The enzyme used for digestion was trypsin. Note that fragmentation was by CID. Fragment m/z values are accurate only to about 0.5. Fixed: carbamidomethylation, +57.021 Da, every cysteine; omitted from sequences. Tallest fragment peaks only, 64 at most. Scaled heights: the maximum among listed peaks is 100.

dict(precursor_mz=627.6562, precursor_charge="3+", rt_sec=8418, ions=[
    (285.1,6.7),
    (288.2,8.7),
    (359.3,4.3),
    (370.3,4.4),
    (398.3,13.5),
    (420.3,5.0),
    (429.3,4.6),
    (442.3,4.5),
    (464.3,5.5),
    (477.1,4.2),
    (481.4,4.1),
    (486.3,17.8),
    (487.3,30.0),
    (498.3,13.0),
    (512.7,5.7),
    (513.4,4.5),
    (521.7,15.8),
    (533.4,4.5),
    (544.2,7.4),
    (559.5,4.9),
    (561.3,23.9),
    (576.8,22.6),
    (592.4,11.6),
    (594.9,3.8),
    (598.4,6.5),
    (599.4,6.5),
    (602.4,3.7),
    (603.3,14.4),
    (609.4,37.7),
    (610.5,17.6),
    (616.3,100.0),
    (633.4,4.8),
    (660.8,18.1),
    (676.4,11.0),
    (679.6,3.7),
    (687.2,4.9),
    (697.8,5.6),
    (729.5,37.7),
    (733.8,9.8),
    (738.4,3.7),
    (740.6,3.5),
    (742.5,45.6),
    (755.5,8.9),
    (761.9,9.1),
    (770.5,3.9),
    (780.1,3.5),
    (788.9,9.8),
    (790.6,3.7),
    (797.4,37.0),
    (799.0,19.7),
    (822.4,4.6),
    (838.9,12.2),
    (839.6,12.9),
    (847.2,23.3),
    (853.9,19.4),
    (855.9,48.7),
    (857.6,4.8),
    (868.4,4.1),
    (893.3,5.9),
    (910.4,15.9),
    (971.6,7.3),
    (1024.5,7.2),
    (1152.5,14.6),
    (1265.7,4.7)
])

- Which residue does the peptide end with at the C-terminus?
  Arginine, R.

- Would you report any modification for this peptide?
  No modifications to list.

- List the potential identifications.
  AVNLYDYANQLEQALR (almost certain, 99%)

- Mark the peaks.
  b3 at 285.1; y2 at 288.2; y3 at 359.3; b4 at 398.3; y7 2+ at 429.3; y8 2+ at 486.3; y4 at 487.3; y9 2+ at 521.7; b5 at 561.3; b10 2+ at 576.8; y5-H2O at 598.4; y5-NH3 at 599.4; y10 2+ at 603.3; y5 at 616.3; b11 2+ at 633.4; y11 2+ at 660.8; b6 at 676.4; b12 2+ at 697.8; y6 at 729.5; y12-NH3 2+ or y12-H2O 2+ at 733.8; y12 2+ at 742.5; b13 2+ at 761.9; b14 2+ at 797.4; y13 2+ at 799.0; b7-NH3 at 822.4; b15 2+ at 853.9; y14 2+ at 855.9; y7 at 857.6; b8 at 910.4; y8 at 971.6; b9 at 1024.5; b10 at 1152.5; b11 at 1265.7

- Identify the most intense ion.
  m/z 616.3 = y5; the last 5 residues (EQALR), charge 1+.